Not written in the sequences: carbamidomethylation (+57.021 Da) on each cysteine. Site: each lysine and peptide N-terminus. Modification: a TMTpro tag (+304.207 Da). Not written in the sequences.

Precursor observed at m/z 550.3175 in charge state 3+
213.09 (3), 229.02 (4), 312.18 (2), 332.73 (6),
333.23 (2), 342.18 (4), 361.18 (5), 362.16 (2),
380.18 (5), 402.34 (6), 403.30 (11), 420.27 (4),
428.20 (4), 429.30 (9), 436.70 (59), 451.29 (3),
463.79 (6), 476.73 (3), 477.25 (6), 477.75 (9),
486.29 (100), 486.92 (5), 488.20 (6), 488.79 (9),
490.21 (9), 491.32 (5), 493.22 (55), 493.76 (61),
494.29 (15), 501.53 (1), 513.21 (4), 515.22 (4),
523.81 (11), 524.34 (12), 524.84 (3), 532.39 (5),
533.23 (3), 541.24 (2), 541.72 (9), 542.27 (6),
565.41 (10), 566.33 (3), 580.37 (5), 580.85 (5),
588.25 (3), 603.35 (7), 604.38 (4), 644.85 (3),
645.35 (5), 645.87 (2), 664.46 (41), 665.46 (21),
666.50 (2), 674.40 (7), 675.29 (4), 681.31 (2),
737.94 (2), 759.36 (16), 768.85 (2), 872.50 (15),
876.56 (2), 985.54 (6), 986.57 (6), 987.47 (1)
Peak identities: {"361.18": "y2+ +WR", "490.21": "y3+ +E", "603.35": "y4+ +L", "674.40": "y5+ +A", "985.54": "y8+ +PDV", "493.76": "y8++", "565.41": "b2+ +FL", "664.46": "b3+ +V", "876.56": "b5+ +PD", "488.79": "b6++ +V", "523.81": "b7++ +A", "580.37": "b8++ +L", "644.85": "b9++ +E", "566.33": "b2+ 13C", "665.46": "b3+ 13C", "675.29": "y5+ 13C"}
Putative peptide: FLVPDVALEWR
Probability correct: 0.99
Theoretical neutral mass: 1647.9309 Da
Error: -0.1 ppm
Explained intensity: 31%
Bonds covered: 7 of 10
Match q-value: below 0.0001
Species: Streptomyces formicae

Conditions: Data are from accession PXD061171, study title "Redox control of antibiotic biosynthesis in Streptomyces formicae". Biological source: Streptomyces formicae. The sample: material: whole-cell biomass; medium: SFM agar; time: 5 days growth. Proteolysis: trypsin. Precursors were fragmented using CID; instrument: Orbitrap Eclipse. Low-resolution MS/MS; allow 0.5 m/z on fragment masses.